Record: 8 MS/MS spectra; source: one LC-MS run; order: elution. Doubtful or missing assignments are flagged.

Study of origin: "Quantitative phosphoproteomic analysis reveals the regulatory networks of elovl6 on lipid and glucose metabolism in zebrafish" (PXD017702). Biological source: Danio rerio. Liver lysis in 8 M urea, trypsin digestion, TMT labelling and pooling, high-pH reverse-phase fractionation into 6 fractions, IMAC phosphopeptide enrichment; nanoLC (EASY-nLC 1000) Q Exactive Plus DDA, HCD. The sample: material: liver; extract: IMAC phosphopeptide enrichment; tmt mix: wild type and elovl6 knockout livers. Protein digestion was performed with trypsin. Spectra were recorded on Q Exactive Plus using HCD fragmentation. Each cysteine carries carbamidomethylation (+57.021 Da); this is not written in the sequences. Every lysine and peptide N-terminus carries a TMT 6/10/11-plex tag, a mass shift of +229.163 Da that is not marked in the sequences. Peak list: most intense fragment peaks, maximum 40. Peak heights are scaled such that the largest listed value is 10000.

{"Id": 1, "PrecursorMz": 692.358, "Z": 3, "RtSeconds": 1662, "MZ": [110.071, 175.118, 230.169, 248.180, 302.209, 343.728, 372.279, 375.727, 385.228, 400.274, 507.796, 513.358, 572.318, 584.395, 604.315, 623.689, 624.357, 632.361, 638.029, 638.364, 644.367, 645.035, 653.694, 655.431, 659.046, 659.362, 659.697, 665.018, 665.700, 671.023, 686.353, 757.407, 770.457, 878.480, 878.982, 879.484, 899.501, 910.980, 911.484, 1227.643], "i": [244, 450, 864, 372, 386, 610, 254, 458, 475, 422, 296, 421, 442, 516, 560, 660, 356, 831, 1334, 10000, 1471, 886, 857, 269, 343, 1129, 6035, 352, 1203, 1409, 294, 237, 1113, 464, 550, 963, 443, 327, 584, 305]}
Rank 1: GILAADES(ph)TGTM(ox)AKR
Confidence: 0.45
Also possible: GILAADESTGT(ph)M(ox)AKR - 0.35; GILAADEST(ph)GTM(ox)AKR - 0.20
Protein match: Fructose-bisphosphate aldolase B (aldob, Q8JH71)
Protein positions: 29-43
Taxon: Danio rerio
Fragment annotation (first sequence): 659.697 precursor-H3PO4+++, 671.023 precursor-CH4SO+++, 770.457 b6, 230.169 intact tag, 343.728 y4-CH4SO++, 604.315 y9-H3PO4++, 584.395 b4, 375.727 y4++, 175.118 y1, 899.501 b7, 400.274 b2, 513.358 b3, 302.209 y3++, 1227.643 b11-H3PO4, 686.353 precursor-H2O+++, 655.431 b5, 372.279 a2

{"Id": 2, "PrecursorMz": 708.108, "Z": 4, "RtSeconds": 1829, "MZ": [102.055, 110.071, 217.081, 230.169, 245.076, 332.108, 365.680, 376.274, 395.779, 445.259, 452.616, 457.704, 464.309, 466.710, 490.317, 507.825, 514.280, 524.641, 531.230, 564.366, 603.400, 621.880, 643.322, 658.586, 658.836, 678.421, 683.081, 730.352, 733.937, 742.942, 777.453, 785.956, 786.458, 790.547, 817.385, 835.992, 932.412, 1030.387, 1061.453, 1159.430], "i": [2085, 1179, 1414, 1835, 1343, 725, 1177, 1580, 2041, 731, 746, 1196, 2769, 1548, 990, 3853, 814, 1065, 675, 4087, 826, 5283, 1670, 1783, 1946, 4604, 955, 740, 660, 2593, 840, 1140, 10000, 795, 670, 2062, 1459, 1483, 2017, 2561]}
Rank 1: SQS(ph)ESSDEVSELDLSHGKK
Confidence: 0.80
Also possible: SQSES(ph)SDEVSELDLSHGKK - 0.10
Protein match: C2 domain-containing protein 5 (c2cd5, A0A8M9PQ20)
Protein positions: 841-859
Taxon: Danio rerio
Fragment annotation (first sequence): 786.458 y10++, 621.880 y7++, 678.421 y8++, 564.366 y6++, 507.825 y5++, 464.309 y4++, 742.942 y9++, 1159.430 b8, 102.055 Imm-E, 835.992 y11++, 395.779 y3++, 1061.453 b8-H3PO4, 230.169 intact tag, 643.322 b4-H3PO4, 376.274 y1, 1030.387 b7, 932.412 b7-H3PO4, 217.081 internal-ES, 245.076 internal-DE, 110.071 Imm-H, 524.641 y10+++, 777.453 y10-H2O++, 514.280 b3-H3PO4, 790.547 y3, 452.616 y8+++, 730.352 b5-H3PO4, 445.259 b2, 332.108 internal-SDE, 817.385 b6-H3PO4, 733.937 y9-H2O++

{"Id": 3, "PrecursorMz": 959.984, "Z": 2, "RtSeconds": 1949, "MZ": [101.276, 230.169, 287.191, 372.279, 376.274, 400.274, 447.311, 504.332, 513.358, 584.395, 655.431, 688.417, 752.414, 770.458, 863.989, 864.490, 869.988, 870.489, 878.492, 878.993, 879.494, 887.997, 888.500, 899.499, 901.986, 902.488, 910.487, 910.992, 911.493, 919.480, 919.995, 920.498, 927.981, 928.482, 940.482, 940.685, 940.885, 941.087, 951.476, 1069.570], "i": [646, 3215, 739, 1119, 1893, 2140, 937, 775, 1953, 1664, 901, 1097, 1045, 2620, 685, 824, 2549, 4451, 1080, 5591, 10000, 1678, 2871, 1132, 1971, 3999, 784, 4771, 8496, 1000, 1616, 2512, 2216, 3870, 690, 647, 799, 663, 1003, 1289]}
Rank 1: GILAADES(ph)TGTM(ox)AK
Confidence: 0.65
Also possible: GILAADEST(ph)GTM(ox)AK - 0.35
Protein match: Fructose-bisphosphate aldolase B (aldob, Q8JH71)
Protein positions: 29-42
Taxon: Danio rerio
Fragment annotation (first sequence): 911.493 precursor-H3PO4++ isotope, 910.992 precursor-H3PO4++, 928.482 precursor-CH4SO++ isotope, 230.169 intact tag, 770.458 b6, 927.981 precursor-CH4SO++, 400.274 b2, 513.358 b3, 376.274 y1, 584.395 b4, 1069.570 b9-H3PO4, 899.499 b7, 372.279 a2, 688.417 y5-CH4SO, 752.414 y5, 447.311 y2, 655.431 b5, 287.191 b1

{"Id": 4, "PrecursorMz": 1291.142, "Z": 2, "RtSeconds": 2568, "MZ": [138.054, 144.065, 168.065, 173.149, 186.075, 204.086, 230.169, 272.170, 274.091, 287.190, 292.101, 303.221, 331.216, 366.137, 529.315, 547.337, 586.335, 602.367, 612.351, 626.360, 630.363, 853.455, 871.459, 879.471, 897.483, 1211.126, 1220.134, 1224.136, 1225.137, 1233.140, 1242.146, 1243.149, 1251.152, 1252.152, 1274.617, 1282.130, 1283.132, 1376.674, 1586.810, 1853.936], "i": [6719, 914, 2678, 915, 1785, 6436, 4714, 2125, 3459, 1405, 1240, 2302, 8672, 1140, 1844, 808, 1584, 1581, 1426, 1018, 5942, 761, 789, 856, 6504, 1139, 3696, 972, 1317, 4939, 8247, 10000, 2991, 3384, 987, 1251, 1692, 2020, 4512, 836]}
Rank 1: TPTTPTS(ph)PLSPSFSSSAGPLSPR
Confidence: 0.80
Also possible: TPTTPT(ph)SPLSPSFSSSAGPLSPR - 0.10
Protein match: Transcription elongation factor A protein 3 isoform X1 (tcea3, A0A8M2B4P3)
Protein positions: 593-615
Taxon: Danio rerio
Fragment annotation (first sequence): 331.216 b1, 1242.146 precursor-H3PO4++, 897.483 b7-H3PO4, 630.363 b4, 230.169 intact tag, 1586.810 y16, 303.221 a1, 272.170 y2, 1376.674 y14, 529.315 b3, 602.367 a4, 612.351 b4-H2O, 1282.130 precursor-H2O++, 626.360 y6, 1274.617 b10-H2O, 1853.936 y19-H3PO4, 871.459 y9, 853.455 y9-H2O

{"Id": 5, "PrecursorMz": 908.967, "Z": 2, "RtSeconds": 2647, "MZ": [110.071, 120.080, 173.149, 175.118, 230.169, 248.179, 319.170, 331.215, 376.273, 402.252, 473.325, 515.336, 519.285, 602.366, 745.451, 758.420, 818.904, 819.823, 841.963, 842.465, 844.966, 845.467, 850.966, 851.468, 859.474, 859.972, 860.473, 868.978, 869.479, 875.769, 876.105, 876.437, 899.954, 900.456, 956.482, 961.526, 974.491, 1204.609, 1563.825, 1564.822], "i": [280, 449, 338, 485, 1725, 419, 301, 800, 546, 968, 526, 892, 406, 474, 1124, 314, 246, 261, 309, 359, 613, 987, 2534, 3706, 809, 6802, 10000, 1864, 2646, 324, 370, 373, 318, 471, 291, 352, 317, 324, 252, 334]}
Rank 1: TALSS(ph)STDLLSLSGR
Confidence: 0.50
Also possible: TALSSS(ph)TDLLSLSGR - 0.45
Protein match: Isoleucine--tRNA ligase, cytoplasmic (iars1, A0A8N7UZX0)
Protein positions: 1144-1158
Taxon: Danio rerio
Fragment annotation (first sequence): 860.473 y8, 859.972 precursor-H3PO4++, 230.169 intact tag, 745.451 y7, 402.252 b2, 515.336 b3, 859.474 b7-H3PO4, 331.215 b1, 175.118 y1, 602.366 b4, 900.456 precursor-H2O++ isotope, 519.285 y5, 842.465 y8-H2O, 961.526 y9, 1204.609 y12-H3PO4, 899.954 precursor-H2O++, 974.491 b8-H3PO4, 758.420 b6-H3PO4, 319.170 y3

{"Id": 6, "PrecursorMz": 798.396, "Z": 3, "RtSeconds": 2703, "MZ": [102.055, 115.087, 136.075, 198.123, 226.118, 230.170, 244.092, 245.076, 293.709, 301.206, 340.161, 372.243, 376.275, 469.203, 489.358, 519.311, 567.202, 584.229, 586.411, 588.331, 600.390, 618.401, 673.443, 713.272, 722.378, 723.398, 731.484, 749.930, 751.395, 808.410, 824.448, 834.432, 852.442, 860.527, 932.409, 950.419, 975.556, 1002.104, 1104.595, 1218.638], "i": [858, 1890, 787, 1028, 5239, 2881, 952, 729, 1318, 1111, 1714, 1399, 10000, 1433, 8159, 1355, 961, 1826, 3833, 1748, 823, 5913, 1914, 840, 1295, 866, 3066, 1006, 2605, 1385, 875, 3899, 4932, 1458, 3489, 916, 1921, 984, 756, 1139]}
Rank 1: AAFS(ph)YTPQNEDELELK
Confidence: 0.98
Also possible: none close
Theoretical neutral mass: 2392.1605 Da
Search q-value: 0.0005
Protein match: SH3 domain-containing kinase-binding protein 1 isoform X1 (sh3kbp1, A0AC58IRQ0)
Protein positions: 117-132
Taxon: Danio rerio
Residues the ladder does not order: S4-T6, P7-Q8
Fragment annotation: 376.275 y1, 489.358 y2, 618.401 y3, 226.118 internal-PQ, 852.442 b6-H3PO4, 932.409 b6-H2O, 731.484 y4, 230.170 intact tag, 751.395 b5-H3PO4, 975.556 y6, 584.229 internal-PQNED, 588.331 b4-H3PO4, 340.161 internal-PQN, 860.527 y5, 469.203 internal-PQNE, 372.243 b2, 519.311 b3, 722.378 y10++, 1218.638 y8, 301.206 b1, 198.123 internal-PQ-CO, 244.092 internal-NE, 950.419 b6, 102.055 Imm-E, 713.272 internal-PQNEDE, 600.390 y3-H2O, 136.075 Imm-Y, 1104.595 y7, 245.076 internal-ED

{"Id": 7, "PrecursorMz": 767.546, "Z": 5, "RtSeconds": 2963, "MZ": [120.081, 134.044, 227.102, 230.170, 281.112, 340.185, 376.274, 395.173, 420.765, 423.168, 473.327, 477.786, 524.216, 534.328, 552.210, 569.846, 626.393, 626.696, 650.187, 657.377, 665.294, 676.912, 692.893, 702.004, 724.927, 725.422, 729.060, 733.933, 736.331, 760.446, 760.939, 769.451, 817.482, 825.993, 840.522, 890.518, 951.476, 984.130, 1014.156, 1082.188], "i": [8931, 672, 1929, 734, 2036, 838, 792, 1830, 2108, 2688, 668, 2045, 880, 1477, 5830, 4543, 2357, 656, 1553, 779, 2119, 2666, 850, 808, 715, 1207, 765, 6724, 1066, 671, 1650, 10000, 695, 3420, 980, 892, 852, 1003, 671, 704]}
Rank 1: SAAPAAKEEAPKEES(ph)EES(ph)DEDMGFGLFD
Confidence: 0.60
Also possible: none close
Fragment annotation: 120.081 Imm-F, 281.112 y2, 692.893 b10++, 657.377 b9++, 230.170 intact tag, 134.044 y1

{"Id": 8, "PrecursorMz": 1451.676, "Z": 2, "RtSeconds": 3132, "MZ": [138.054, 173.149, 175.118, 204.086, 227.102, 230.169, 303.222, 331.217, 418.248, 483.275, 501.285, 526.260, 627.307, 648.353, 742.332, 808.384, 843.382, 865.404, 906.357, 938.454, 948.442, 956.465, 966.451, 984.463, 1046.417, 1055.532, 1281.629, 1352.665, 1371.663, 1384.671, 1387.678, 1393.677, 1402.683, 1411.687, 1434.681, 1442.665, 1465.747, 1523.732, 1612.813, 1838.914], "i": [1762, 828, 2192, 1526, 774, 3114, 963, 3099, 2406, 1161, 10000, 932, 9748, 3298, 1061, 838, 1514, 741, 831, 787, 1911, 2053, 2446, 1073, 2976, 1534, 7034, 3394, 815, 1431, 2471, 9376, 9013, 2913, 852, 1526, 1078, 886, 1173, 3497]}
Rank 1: TST(ph)FCGTPEFLAPEVLTDTSYTR
Confidence: 0.90
Also possible: TS(ph)TFCGTPEFLAPEVLTDTSYTR - 0.05
Theoretical neutral mass: 2901.3346 Da
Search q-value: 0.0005
Residues the ladder does not order: T3-C5, G6-T7, P8-E9, P13-E14, S20-T22
Fragment annotation (first sequence): 501.285 b3-H3PO4, 627.307 y5, 1402.683 precursor-H3PO4++, 1281.629 y11, 1838.914 y16, 1352.665 y12, 648.353 b4-H3PO4, 230.169 intact tag, 331.217 b1, 1046.417 b7-H2O, 966.451 b7-H3PO4, 418.248 b2, 175.118 y1, 956.465 y8, 1055.532 y9, 1442.665 precursor-H2O++, 843.382 y7, 1612.813 y14, 1465.747 y13, 742.332 y6, 303.222 a1, 526.260 y4, 1523.732 b12-H3PO4, 808.384 b5-H3PO4, 906.357 b5, 938.454 y8-H2O, 227.102 internal-PE, 865.404 b6-H3PO4